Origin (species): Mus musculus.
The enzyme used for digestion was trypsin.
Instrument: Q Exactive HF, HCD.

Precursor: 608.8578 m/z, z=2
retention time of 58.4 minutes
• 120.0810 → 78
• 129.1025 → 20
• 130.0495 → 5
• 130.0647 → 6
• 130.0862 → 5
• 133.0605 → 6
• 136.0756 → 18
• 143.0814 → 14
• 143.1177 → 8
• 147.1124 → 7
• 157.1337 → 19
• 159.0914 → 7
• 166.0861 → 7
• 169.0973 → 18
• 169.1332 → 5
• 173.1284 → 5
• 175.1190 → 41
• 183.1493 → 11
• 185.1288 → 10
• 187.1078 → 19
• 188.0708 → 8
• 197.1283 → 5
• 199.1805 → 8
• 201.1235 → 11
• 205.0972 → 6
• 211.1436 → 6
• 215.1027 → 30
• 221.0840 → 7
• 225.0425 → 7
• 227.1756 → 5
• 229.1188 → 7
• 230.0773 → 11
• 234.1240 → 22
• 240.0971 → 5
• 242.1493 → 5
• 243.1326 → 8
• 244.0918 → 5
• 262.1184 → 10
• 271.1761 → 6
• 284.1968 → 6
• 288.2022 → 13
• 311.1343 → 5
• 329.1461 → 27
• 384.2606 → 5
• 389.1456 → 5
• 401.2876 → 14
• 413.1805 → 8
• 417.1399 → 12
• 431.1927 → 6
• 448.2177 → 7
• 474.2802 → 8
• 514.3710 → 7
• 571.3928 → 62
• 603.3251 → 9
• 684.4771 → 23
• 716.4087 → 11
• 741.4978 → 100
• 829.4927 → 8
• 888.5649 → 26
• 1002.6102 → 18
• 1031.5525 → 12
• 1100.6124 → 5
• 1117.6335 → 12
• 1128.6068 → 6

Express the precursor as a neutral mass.
1215.701 Da, calculated as (m/z − 1.00728) × 2.

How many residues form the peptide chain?
Residue count: 11.

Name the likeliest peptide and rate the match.
VDNFGLGLLLR
How sure: 99%

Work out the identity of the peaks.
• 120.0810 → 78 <imm F>
• 129.1025 → 20 <unassigned>
• 130.0495 → 5 <unassigned>
• 130.0647 → 6 <unassigned>
• 130.0862 → 5 <unassigned>
• 133.0605 → 6 <unassigned>
• 136.0756 → 18 <unassigned>
• 143.0814 → 14 <unassigned>
• 143.1177 → 8 <unassigned>
• 147.1124 → 7 <unassigned>
• 157.1337 → 19 <unassigned>
• 159.0914 → 7 <unassigned>
• 166.0861 → 7 <unassigned>
• 169.0973 → 18 <unassigned>
• 169.1332 → 5 <unassigned>
• 173.1284 → 5 <unassigned>
• 175.1190 → 41 <y1>
• 183.1493 → 11 <unassigned>
• 185.1288 → 10 <unassigned>
• 187.1078 → 19 <a2>
• 188.0708 → 8 <unassigned>
• 197.1283 → 5 <unassigned>
• 199.1805 → 8 <internal LL-CO>
• 201.1235 → 11 <unassigned>
• 205.0972 → 6 <internal FG>
• 211.1436 → 6 <unassigned>
• 215.1027 → 30 <b2>
• 221.0840 → 7 <unassigned>
• 225.0425 → 7 <unassigned>
• 227.1756 → 5 <internal LL>
• 229.1188 → 7 <unassigned>
• 230.0773 → 11 <internal DN>
• 234.1240 → 22 <internal NF-CO>
• 240.0971 → 5 <unassigned>
• 242.1493 → 5 <unassigned>
• 243.1326 → 8 <unassigned>
• 244.0918 → 5 <unassigned>
• 262.1184 → 10 <internal NF>
• 271.1761 → 6 <y2-NH3>
• 284.1968 → 6 <internal LGL>
• 288.2022 → 13 <y2>
• 311.1343 → 5 <b3-H2O>
• 329.1461 → 27 <b3>
• 384.2606 → 5 <y3-NH3>
• 389.1456 → 5 <unassigned>
• 401.2876 → 14 <y3>
• 413.1805 → 8 <unassigned>
• 417.1399 → 12 <unassigned>
• 431.1927 → 6 <unassigned>
• 448.2177 → 7 <unassigned>
• 474.2802 → 8 <unassigned>
• 514.3710 → 7 <y4>
• 571.3928 → 62 <y5>
• 603.3251 → 9 <unassigned>
• 684.4771 → 23 <y6>
• 716.4087 → 11 <unassigned>
• 741.4978 → 100 <y7>
• 829.4927 → 8 <unassigned>
• 888.5649 → 26 <y8>
• 1002.6102 → 18 <y9>
• 1031.5525 → 12 <unassigned>
• 1100.6124 → 5 <y10-NH3>
• 1117.6335 → 12 <y10>
• 1128.6068 → 6 <unassigned>

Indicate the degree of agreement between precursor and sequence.
Calc. m/z 608.8561, error +2.9 ppm.

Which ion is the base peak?
The ion observed at m/z 741.4978 is y7. It represents the last 7 residues (GLGLLLR), charge 1+.

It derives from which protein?
Succinyl-CoA:3-ketoacid coenzyme A transferase 1, mitochondrial (Oxct1, Q9D0K2), residues 94 to 104.

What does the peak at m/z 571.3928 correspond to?
Assignment for m/z 571.3928: y5, i.e. the last 5 residues (GLLLR), charge 1+.